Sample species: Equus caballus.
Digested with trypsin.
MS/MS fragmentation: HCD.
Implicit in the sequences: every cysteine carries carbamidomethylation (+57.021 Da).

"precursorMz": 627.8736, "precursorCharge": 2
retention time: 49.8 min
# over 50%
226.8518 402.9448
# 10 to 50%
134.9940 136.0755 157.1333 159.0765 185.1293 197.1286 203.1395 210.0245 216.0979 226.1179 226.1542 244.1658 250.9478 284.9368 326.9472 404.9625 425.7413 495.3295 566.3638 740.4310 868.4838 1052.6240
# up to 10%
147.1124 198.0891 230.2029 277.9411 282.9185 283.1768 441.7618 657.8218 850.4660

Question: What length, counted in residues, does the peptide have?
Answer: 13 residues in total.

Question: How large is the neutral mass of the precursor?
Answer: Mass (neutral) 1253.733 Da, computed as (m/z − 1.00728) × 2.

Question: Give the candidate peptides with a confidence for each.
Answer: GPKLVASSQLALA (0.99)

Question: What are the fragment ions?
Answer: 868.48 b9; 203.14 y2; 566.36 b6; 185.13 y2-H2O; 425.74 b9-H2O²⁺; 495.33 b5; 740.43 b8; 283.18 b3

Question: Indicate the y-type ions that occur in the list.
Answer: y2.

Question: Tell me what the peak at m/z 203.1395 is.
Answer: The identity of the m/z 203.1395 peak is y2: the last 2 residues (LA), charge 1+.

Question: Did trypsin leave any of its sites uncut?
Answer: 1; cleavage was missed after K3.